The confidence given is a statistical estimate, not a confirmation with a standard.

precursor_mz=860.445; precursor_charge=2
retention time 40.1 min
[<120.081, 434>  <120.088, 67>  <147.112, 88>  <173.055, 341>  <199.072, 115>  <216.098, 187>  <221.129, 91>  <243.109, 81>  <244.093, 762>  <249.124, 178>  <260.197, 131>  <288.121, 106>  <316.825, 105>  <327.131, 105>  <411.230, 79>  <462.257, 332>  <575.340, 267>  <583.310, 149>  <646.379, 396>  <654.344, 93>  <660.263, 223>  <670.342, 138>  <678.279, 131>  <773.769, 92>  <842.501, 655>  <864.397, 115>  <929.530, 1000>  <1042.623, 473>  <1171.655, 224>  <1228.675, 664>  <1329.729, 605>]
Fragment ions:
y9	929.530
b3	244.093
y12	1228.675
y8	842.501
y13	1329.729
y10	1042.623
F immonium	120.081
y6	646.379
b2	173.055
y4	462.257
y5	575.340
y11	1171.655
b7-18	660.263
a3	216.098
internal FT	249.124
internal PVALSD	583.310
y2	260.197
b7	678.279
internal TGE	288.121
internal FT-28	221.129
y1	147.112
Peptide call: N(+0.98)GAFTGEISPVALSDLK
Certainty: near certain, 98%
PTMs: deamidation on N1
Molecular formula: C76H122N18O27
Theoretical neutral mass: 1718.8727 Da
Precursor neutral mass: 1718.875 Da

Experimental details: The digest was prepared with trypsin. Note that the data were acquired on Q Exactive HF with HCD fragmentation.